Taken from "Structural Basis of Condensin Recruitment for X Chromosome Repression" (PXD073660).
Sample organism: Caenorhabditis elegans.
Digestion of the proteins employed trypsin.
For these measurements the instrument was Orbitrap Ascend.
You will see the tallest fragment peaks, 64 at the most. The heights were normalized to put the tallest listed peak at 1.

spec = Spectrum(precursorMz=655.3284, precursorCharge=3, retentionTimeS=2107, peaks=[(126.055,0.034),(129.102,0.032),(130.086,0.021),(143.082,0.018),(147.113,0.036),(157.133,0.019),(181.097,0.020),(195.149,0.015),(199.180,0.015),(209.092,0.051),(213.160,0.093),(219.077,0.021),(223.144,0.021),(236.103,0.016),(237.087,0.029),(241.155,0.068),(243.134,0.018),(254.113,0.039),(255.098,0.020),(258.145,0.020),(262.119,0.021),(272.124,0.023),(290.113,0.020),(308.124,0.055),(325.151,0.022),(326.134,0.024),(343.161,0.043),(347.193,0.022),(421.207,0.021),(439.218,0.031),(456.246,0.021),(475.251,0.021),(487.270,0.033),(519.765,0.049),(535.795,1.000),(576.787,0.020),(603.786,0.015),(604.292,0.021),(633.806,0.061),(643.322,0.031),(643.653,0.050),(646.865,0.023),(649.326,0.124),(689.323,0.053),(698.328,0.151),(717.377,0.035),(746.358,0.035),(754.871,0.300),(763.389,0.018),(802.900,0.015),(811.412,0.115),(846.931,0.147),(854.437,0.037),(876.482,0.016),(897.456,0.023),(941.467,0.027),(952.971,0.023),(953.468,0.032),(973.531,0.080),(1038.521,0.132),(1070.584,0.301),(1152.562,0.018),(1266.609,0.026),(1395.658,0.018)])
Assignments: y1 +K 147.113, y3 +AE 347.193, y4 +Q 475.251, y5 +E 604.292, y6 +L 717.377, y7 +H 854.437, y8 +S 941.467, y9 +P 1038.521, y9++ 519.765, y10 +N 1152.562, y10++ 576.787, y11 +N 1266.609, y11++ 633.806, y12 +E 1395.658, y12++ 698.328, y13++ +I 754.871, y14++ +I 811.412, y15++ +A 846.931, y16++ +T 897.456, b2 +[+42.0106]-QT 272.124, b3 +A 343.161, b4 +I 456.246, y1-H2O 129.102, y1-NH3 130.086, y2-H2O 258.145, y12-H2O++ 689.323, y13-NH3++ 746.358, y14-NH3++ 802.900, b2-H2O 254.113, b2-NH3 255.098, b3-H2O 325.151, b3-NH3 326.134, b4-NH3 439.218, a1 143.082, prec-H2O+++ 649.326, int(IE) 243.134
Sequences that fit: {"[+42.0106]-QTAIIENNPSHLEQAEK": "85%", "anything else": "15%"}
PTMs: acetylation on the N-terminus
Molecular formula: C83H134N24O31
Theoretical neutral mass: 1962.9647 Da
Error: -0.7 ppm
Bond coverage: 15 of 16
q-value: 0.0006
Taxon: Caenorhabditis elegans
Neutral mass: 1962.963 Da
Order not shown by the fragments: A15-E16